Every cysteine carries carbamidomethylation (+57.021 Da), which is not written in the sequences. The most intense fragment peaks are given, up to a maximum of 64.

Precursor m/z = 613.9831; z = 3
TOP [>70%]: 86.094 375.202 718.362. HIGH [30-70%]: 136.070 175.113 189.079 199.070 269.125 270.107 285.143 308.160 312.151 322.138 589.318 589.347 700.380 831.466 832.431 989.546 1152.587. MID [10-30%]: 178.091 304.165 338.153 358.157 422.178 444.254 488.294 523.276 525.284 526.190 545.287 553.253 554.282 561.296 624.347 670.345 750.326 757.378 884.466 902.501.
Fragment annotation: {"y2": 304.17, "y3": 375.20, "y4": 488.29, "y5": 589.35, "y7": 831.47, "y8": 902.50, "y9": 989.55, "y10": 1152.59, "y6-H2O": 700.38, "b7-H2O": 670.35, "L/I immonium": 86.09}
Match: STAESIVYSALETLAQ[Deamidated]R, probability 0.90
Theoretical neutral mass: 1838.9262 Da
Error: +0.7 ppm
Share of listed intensity explained: 35%
Cleavages seen: 8 of 16
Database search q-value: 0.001
From protein: Small ribosomal subunit protein uS7 (rpsG, P66607)
Position in protein: 37-53
Organism: Escherichia coli
Residues the ladder does not order: S1-V7, L11-E12, Q16-R17

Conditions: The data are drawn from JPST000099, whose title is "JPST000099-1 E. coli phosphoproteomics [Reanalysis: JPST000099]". The sample was sourced from Escherichia coli. Sample details: extract: phosphopeptide enrichment. The digesting enzyme was trypsin. Acquired on TripleTOF 5600.